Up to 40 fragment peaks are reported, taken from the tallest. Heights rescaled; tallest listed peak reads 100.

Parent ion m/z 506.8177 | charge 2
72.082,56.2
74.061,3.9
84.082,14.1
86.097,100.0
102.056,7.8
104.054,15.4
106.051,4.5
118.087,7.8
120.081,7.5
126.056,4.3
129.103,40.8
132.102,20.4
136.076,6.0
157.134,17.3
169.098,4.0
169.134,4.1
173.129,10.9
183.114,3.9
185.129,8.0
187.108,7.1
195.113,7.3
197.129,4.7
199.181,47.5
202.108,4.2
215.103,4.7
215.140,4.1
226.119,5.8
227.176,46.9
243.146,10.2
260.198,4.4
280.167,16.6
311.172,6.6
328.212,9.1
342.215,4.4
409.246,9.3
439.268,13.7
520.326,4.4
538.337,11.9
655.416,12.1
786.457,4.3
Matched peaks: imm V = 72.082, imm K-NH3 = 84.082, imm L/I = 86.097, imm M = 104.054, y1 = 118.087, int PV-CO = 169.134, int PV = 197.129, a2 = 199.181, b2 = 227.176, int NK = 243.146, int PVN = 311.172, y6++ = 328.212, int VNK = 342.215, b8-H2O++ = 439.268, int PVNKV = 538.337, y6 = 655.416, y7 = 786.457
Best candidate: ILMPVNKVV
Probability: 0.90
Modified residues: none | Molecular formula: C47H85N11O11S | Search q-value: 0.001 | Source protein: YEATS domain-containing protein 2 (YEATS2, Q9ULM3) | Position in protein: 1069-1077 | Observed mass: 1011.621 Da | Order not fixed by the main ion series: P4-V8

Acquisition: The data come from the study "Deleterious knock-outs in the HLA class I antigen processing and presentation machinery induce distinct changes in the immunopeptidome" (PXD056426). Sample species: Homo sapiens. The sample: strain: HAP1; material: cultured cells; extract: HLA class I immunopeptides (W6/32 immunoprecipitation). The peptides under study were measured in the absence of a protease digestion step. Mass spectrometer: Q Exactive HF. Fragmentation method: HCD.